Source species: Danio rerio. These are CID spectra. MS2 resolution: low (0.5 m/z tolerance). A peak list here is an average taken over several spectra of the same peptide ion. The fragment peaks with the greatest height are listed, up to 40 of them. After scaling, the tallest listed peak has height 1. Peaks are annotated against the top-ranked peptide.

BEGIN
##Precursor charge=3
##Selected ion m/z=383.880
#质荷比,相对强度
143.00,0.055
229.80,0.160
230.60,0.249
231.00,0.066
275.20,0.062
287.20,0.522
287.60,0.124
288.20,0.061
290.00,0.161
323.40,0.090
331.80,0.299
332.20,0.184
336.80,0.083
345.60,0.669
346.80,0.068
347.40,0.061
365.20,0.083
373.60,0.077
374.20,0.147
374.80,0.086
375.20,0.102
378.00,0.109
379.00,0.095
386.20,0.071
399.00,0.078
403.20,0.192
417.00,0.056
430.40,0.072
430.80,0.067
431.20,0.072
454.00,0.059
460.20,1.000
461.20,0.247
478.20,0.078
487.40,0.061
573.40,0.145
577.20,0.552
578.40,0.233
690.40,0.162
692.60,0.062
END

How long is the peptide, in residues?
The peptide has 10 residues.

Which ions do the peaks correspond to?
290.00 [y2 +DR] | 403.20 [y3 +L] | 460.20 [y4 +G] | 573.40 [y5 +L] | 287.60 [y5^2] | 478.20 [b4] | 577.20 [b5 +V] | 690.40 [b6 +L] | 345.60 [b6^2] | 374.20 [b7^2 +G] | 430.80 [b8^2 +L] | 386.20 [y3-NH3] | 365.20 [b7-H2O^2] | 230.60 [y4^2 or b4-H2O^2] | 336.80 [y6^2 or b6-H2O^2] | 378.00 [parent-H2O^3]

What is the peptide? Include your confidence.
KEGYVLGLDR
Match confidence: 0.99

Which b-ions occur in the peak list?
b4, b5, b6, b7 and b8.

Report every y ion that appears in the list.
y2, y3, y4 and y5.

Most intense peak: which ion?
The identity of the m/z 460.20 peak is y4: the last 4 residues (GLDR), charge 1+.